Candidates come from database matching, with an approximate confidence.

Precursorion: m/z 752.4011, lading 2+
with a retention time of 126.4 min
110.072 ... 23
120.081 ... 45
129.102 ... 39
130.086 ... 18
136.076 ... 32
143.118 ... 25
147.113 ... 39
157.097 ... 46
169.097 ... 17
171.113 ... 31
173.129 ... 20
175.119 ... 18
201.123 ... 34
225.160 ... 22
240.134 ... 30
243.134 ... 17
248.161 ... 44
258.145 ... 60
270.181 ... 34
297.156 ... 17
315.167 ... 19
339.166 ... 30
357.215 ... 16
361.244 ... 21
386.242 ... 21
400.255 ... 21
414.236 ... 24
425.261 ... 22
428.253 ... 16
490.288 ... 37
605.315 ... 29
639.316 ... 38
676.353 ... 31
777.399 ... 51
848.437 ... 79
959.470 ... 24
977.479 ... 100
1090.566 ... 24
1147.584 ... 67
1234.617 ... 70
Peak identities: 129.102 a2, 130.086 y1-NH3, 143.118 int. GL-CO, 147.113 y1, 157.097 b2, 171.113 int. GL, 173.129 int. LS-CO, 201.123 int. LS, 240.134 int. GLS-H2O, 243.134 int. LE, 248.161 y2, 258.145 int. GLS, 270.181 b3, 315.167 int. GLSG, 357.215 b4, 361.244 y3, 386.242 a5, 414.236 b5, 490.288 y4, 605.315 y5, 676.353 y6, 777.399 y7, 848.437 y8, 959.470 y9-H2O, 977.479 y9, 1090.566 y10, 1147.584 y11, 1234.617 y12
Peptide matches:
  VGLSGLEATADEITK, probability 0.99
Modifications: none
Error: +3.2 ppm
Backbone bonds with an ion: 13 of 14
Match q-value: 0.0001
Protein: Dehydrogenase/reductase SDR family member 1 (dhs-9, Q9N538)
Position in protein: 47-61
Measured neutral mass: 1502.788 Da

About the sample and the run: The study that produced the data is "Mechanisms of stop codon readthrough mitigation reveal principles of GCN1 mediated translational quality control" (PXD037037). The study covers Caenorhabditis elegans and Homo sapiens. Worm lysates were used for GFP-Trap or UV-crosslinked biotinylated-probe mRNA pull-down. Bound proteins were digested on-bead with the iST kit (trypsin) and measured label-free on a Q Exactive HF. Protease used: trypsin. How were the spectra acquired? On Q Exactive HF, using HCD.